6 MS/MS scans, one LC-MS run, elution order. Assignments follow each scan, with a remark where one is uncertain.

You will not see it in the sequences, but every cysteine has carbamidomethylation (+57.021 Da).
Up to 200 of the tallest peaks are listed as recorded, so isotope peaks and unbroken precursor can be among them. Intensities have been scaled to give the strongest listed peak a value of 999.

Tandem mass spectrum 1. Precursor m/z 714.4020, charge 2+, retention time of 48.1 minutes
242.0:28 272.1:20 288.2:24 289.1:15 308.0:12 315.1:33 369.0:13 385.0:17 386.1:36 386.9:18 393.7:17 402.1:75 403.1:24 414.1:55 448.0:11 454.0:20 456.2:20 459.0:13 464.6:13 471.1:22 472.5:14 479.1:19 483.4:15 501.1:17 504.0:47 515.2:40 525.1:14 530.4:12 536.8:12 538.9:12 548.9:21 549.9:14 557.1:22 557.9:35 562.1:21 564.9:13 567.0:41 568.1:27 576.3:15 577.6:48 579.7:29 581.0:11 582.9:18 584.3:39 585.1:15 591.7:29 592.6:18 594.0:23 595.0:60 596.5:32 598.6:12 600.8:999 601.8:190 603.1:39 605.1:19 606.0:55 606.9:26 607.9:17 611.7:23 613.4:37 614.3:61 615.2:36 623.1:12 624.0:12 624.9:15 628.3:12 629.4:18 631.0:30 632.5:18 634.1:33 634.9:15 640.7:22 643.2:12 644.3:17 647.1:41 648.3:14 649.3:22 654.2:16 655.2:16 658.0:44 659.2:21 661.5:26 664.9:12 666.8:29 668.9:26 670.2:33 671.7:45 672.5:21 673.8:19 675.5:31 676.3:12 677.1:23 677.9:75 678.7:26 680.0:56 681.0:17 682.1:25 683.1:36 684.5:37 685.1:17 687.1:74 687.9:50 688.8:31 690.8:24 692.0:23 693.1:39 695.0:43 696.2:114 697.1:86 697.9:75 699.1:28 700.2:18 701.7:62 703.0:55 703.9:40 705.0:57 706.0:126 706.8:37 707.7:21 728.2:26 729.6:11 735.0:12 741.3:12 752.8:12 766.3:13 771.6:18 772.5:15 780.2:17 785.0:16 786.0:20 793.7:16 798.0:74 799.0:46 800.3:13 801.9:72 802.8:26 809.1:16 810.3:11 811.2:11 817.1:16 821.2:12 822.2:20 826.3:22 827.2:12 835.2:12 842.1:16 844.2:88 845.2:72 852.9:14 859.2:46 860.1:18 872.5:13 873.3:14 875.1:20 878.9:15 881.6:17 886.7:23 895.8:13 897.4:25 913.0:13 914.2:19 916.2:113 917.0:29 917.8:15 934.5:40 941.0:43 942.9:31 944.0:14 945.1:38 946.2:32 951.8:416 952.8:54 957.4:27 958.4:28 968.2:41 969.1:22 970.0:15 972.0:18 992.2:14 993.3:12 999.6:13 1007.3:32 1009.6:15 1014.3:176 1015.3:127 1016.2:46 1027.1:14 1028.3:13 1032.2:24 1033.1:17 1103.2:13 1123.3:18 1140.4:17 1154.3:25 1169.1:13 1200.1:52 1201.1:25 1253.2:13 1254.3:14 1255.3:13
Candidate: ISNVGLQNSLNIR
Assignment confidence: strong
Not ruled out: -
Order taken from the database: I1-N3, Q7-S9, I12-R13
Assignments: {"1014.3": "y9", "1015.3": "y9 M+1", "844.2": "y7", "402.1": "y3", "414.1": "b4", "515.2": "y4", "386.1": "a4", "315.1": "b3", "957.4": "y8", "403.1": "y3 M+1", "288.2": "y2", "471.1": "b5", "454.0": "b5-NH3"}

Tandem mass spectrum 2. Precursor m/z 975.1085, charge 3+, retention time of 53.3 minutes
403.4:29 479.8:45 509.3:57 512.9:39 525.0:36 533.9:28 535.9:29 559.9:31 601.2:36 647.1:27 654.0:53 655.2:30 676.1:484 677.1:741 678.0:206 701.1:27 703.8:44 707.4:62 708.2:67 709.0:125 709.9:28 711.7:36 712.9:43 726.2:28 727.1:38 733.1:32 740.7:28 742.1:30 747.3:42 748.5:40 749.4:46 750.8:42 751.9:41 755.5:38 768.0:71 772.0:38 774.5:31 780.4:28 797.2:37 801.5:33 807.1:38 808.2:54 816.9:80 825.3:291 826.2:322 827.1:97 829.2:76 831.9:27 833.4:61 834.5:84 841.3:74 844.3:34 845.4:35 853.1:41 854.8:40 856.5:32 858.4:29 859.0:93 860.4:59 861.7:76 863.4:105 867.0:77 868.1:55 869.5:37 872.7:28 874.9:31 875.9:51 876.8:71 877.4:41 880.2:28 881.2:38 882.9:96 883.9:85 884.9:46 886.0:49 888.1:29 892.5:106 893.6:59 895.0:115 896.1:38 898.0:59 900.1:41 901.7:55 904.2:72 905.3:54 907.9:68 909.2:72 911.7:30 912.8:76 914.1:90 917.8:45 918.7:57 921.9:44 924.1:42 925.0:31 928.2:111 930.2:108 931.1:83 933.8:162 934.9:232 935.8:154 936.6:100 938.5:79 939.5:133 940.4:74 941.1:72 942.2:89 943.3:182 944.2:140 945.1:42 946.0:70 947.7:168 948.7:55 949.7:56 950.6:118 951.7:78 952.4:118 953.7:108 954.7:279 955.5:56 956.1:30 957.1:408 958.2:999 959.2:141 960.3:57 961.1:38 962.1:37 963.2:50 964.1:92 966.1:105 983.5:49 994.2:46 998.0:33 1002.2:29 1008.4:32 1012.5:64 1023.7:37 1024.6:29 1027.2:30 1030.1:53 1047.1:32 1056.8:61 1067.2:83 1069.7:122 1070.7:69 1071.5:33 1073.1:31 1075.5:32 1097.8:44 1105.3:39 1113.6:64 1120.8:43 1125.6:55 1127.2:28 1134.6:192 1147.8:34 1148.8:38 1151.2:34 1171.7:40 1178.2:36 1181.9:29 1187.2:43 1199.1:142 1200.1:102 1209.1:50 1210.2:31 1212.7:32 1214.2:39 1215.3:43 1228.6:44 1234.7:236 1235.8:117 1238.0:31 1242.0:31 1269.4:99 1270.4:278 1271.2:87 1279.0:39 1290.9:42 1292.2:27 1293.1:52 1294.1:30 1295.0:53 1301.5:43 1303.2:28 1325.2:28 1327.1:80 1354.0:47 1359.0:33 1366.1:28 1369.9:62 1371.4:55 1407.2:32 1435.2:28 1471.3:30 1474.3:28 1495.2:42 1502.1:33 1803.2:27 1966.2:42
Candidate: ALSIAAEEDEEDEDVHLVPNSSDDAPR
Assignment confidence: very strong
Not ruled out: -
Order taken from the database: A1-L2, S3-I4, E8-D12, E13-L17, P19-N20, S21-R27
Assignments: {"958.2": "y9", "826.2": "y15²⁺", "1270.4": "y23²⁺", "1234.7": "y22²⁺", "1134.6": "y20²⁺", "933.8": "b17²⁺", "1199.1": "y21²⁺", "959.2": "y9 M+1", "914.1": "y25³⁺", "816.9": "y15-H2O²⁺", "1327.1": "y24²⁺ or b25²⁺", "747.3": "y7"}

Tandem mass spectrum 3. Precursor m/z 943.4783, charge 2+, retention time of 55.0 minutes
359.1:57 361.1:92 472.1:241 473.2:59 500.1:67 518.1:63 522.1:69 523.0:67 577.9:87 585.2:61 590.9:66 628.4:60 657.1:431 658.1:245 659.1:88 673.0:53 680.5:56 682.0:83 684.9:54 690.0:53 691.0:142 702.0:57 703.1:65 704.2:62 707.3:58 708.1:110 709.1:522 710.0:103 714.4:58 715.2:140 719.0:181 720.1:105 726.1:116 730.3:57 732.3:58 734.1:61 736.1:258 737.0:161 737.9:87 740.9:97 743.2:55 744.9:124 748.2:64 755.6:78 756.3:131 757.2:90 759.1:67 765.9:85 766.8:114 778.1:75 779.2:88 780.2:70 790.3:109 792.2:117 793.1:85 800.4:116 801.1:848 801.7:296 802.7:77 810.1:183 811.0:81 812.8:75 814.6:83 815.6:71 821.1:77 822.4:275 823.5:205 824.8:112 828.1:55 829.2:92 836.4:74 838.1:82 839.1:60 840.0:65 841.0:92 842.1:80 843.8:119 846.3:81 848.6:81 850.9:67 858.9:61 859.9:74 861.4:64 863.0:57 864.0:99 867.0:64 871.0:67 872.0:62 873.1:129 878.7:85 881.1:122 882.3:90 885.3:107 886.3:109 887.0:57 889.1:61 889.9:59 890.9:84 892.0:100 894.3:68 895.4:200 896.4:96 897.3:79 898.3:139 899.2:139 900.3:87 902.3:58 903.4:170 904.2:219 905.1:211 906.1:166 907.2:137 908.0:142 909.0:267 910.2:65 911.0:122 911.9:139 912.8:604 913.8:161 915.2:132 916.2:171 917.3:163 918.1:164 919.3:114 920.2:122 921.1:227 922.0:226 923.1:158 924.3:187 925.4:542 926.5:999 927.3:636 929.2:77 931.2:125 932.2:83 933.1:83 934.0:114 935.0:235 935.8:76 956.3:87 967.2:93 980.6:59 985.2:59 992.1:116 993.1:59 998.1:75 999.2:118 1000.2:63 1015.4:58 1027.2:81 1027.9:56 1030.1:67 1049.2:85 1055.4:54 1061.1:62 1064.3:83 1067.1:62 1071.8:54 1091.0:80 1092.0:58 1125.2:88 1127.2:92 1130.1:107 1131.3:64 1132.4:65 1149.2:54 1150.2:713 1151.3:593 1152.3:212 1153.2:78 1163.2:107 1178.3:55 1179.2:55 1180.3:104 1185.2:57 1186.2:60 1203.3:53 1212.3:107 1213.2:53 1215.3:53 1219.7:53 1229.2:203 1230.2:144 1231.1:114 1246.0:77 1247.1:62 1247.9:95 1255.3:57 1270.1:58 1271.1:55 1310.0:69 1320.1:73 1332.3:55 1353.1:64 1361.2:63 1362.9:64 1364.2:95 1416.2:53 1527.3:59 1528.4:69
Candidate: not identified

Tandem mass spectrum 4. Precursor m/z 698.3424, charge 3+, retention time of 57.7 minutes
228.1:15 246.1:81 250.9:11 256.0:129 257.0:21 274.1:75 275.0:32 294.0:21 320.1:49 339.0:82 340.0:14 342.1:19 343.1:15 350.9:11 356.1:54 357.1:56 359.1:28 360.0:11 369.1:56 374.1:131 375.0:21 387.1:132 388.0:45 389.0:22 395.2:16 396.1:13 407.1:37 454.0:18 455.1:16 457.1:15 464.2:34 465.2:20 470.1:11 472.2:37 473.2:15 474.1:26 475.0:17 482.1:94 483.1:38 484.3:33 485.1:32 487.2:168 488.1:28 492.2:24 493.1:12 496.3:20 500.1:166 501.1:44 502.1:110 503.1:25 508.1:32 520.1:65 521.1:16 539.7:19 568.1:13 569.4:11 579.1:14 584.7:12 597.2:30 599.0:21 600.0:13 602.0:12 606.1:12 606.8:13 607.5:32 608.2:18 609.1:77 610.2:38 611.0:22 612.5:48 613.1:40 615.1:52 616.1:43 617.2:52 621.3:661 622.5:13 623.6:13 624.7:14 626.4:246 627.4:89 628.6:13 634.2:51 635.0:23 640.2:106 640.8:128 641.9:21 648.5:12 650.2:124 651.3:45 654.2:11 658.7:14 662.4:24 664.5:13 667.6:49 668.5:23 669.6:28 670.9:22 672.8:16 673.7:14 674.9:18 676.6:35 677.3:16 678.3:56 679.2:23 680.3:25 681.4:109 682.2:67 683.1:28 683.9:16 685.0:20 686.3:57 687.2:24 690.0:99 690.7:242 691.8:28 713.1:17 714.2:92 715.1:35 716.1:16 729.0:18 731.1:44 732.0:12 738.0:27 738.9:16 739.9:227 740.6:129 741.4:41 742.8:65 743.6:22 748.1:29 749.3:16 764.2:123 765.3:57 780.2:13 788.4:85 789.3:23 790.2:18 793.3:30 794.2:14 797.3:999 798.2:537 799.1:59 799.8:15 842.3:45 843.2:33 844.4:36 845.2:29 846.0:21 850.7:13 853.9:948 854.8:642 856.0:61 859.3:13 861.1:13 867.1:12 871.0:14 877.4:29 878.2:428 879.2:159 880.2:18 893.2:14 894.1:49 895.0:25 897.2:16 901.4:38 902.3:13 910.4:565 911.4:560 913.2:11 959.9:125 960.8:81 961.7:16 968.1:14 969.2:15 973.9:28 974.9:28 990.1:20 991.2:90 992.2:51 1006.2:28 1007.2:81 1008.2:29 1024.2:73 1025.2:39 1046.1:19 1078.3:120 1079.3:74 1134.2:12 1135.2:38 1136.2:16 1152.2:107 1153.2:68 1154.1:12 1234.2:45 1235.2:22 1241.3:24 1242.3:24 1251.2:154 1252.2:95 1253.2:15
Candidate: SSVLLDVKPWDDETDM[Oxidation]VK
Assignment confidence: very strong
Not ruled out: -
Order taken from the database: P9-E13, D15-M16, V17-K18
Assignments: {"797.3": "y13²⁺", "853.9": "y14²⁺", "910.4": "y15²⁺", "626.4": "y10²⁺", "690.7": "y11²⁺", "739.9": "y12²⁺", "500.1": "b5", "1251.2": "y10", "387.1": "b4", "256.0": "b3-H2O", "959.9": "y16²⁺", "681.4": "y11-H2O²⁺", "1252.2": "y10 M+1", "482.1": "b5-H2O", "714.2": "b7", "788.4": "y13-H2O²⁺", "246.1": "y2", "609.1": "y5", "274.1": "b3", "615.1": "b6", "388.0": "b4 M+1", "501.1": "b5 M+1", "610.2": "y5 M+1", "483.1": "b5-H2O M+1", "715.1": "b7 M+1", "508.1": "y4"}

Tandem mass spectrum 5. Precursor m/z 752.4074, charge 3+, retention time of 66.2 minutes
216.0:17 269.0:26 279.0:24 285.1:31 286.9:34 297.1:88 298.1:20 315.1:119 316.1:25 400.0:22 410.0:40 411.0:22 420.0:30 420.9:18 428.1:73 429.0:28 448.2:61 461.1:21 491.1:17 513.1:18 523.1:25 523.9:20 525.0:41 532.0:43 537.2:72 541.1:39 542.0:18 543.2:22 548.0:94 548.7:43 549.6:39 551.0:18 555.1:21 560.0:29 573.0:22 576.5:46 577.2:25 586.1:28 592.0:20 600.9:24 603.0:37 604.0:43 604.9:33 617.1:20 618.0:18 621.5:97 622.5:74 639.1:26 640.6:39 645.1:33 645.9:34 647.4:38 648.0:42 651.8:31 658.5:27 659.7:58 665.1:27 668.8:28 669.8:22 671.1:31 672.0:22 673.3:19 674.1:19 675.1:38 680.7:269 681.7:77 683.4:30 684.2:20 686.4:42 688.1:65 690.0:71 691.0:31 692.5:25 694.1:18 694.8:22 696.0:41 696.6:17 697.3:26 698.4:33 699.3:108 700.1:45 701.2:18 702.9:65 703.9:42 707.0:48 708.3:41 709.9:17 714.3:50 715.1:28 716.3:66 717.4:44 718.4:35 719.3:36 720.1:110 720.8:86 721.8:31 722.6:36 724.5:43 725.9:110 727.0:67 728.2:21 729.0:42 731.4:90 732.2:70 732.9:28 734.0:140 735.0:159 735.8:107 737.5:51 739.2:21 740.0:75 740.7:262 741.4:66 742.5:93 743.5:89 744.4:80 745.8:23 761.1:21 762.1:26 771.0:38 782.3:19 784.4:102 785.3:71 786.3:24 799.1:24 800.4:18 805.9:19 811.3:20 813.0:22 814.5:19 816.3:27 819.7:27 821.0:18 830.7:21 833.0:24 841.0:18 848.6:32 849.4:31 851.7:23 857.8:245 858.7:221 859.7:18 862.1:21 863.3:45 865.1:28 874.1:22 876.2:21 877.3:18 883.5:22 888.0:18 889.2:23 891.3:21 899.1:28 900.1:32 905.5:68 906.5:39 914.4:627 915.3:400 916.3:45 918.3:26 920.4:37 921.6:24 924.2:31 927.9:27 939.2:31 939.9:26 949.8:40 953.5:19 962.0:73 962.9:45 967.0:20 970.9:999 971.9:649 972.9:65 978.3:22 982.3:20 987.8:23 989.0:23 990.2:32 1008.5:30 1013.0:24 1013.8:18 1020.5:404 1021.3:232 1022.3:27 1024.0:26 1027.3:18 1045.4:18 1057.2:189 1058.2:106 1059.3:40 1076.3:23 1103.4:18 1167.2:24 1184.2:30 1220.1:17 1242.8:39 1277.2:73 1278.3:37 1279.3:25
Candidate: NTVIIM[Oxidation]TSNLGAEHLLSGLAGK
Assignment confidence: very strong
Not ruled out: -
Order taken from the database: N1-T2, S8-K22
Assignments: {"970.9": "y19²⁺", "914.4": "y18²⁺", "1020.5": "y20²⁺", "680.7": "b13²⁺ or y20³⁺", "740.7": "b14-H2O²⁺ or y8-H2O", "857.8": "y17²⁺", "734.0": "y15²⁺", "315.1": "b3", "784.4": "y16²⁺", "297.1": "b3-H2O"}

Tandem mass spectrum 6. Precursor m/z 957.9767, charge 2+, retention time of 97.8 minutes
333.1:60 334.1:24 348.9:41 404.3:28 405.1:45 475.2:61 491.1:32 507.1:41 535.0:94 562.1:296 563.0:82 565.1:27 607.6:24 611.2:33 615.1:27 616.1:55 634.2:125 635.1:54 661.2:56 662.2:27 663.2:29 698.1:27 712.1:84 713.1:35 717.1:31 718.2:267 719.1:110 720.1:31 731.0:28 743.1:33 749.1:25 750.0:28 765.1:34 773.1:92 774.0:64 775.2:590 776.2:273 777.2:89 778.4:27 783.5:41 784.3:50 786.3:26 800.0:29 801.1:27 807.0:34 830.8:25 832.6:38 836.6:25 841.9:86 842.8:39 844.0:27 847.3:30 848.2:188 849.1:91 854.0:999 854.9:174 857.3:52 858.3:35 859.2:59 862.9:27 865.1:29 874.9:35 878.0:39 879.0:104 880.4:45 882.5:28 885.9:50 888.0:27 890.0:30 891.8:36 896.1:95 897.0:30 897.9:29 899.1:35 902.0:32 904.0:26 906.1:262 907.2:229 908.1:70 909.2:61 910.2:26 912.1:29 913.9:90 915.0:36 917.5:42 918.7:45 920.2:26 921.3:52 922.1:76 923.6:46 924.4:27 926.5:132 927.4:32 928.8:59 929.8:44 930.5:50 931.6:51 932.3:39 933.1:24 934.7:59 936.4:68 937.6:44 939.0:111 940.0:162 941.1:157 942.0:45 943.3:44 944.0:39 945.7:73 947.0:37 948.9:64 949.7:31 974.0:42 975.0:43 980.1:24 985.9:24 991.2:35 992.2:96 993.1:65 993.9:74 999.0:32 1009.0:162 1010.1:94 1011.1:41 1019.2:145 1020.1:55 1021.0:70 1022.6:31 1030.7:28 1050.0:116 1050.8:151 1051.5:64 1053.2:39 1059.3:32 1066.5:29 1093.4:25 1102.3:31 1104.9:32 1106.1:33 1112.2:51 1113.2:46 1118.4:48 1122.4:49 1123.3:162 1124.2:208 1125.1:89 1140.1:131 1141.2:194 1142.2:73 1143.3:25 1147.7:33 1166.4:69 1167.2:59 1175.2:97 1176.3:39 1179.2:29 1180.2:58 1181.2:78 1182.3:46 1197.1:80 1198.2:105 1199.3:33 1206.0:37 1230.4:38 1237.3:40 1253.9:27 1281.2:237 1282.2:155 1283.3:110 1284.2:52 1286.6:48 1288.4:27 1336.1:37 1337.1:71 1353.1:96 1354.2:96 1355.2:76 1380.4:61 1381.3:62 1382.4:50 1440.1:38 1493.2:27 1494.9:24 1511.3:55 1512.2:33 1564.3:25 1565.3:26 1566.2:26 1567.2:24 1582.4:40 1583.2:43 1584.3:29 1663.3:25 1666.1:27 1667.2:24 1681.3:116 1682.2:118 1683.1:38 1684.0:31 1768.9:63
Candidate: SNFWVDFLMGGVSAAVSK
Assignment confidence: very strong
Not ruled out: -
Order taken from the database: S1-F3, S13-A15, S17-K18
Assignments: {"775.2": "y9", "562.1": "y6", "776.2": "y9 M+1", "718.2": "y8", "906.1": "y10", "1281.2": "y13", "1009.0": "b8", "1123.3": "b9-NH3", "1282.2": "y13 M+1", "1019.2": "y11", "1140.1": "b9", "634.2": "b5", "1682.2": "b16 M+1", "1681.3": "b16", "719.1": "y8 M+1", "879.0": "b7-NH3", "992.2": "b8-NH3", "896.1": "b7", "535.0": "b4", "1010.1": "b8 M+1", "563.0": "y6 M+1", "1197.1": "b10", "1166.4": "y12", "993.1": "b8-NH3 M+1", "1381.3": "y14 M+1", "1380.4": "y14", "1167.2": "y12 M+1", "1180.2": "b10-NH3", "661.2": "y7", "1020.1": "y11 M+1", "616.1": "b5-H2O", "635.1": "b5 M+1", "348.9": "b3", "1582.4": "b15", "878.0": "b7-H2O", "991.2": "b8-H2O", "897.0": "b7 M+1", "731.0": "b6-H2O", "662.2": "y7 M+1", "749.1": "b6"}

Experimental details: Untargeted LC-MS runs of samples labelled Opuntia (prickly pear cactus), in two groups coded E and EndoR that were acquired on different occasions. Protein cleavage by trypsin. Acquired with CID fragmentation. The fragment scans are low resolution (about ±0.5 m/z).